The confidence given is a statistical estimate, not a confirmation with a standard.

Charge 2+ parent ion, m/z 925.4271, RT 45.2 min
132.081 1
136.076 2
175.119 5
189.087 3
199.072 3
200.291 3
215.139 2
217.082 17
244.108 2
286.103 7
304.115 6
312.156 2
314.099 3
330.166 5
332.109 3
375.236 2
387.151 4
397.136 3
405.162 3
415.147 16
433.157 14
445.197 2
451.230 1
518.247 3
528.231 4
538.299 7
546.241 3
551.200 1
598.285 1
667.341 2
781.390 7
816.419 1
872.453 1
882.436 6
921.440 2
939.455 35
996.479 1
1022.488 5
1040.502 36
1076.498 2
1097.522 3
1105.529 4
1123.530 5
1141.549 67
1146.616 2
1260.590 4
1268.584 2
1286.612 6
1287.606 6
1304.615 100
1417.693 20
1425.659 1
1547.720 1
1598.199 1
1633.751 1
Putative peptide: TDSEIYTTGTNEYSIR
Assignment confidence: 0.99
PTMs: none | Monoisotopic mass: 1848.8378 Da | Precursor error: +1.0 ppm | Backbone bonds with an ion: 13 of 15 | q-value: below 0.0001 | Precursor neutral mass: 1848.840 Da | Stretches of unproven order: T1-D2, S14-I15
Labelled peaks:
1304.62 y11
1141.55 y10
1040.50 y9
939.46 y8
1417.69 y12
217.08 b2
415.15 b4-H2O
433.16 b4
781.39 y6
538.30 y4
286.10 b3-H2O
1287.61 y11-H2O+i
304.12 b3
1286.61 y11-H2O
882.44 y7
330.17 int. SEI
1022.49 y9-H2O
175.12 y1
1123.53 y10-H2O
528.23 b5-H2O
199.07 b2-H2O
405.16 a4
546.24 b5
518.25 a5
314.10 int. DSE-H2O
332.11 int. DSE
189.09 a2
921.44 y8-H2O
136.08 immonium Y
312.16 int. SEI-H2O
375.24 y3
667.34 y5
445.20 int. DSEI

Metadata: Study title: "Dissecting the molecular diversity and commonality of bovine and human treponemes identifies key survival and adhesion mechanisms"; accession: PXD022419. Conditions of this sample: organism: Treponema phagedenis; material: cell pellet. Proteolysis was carried out with trypsin. The spectra were recorded on Q Exactive.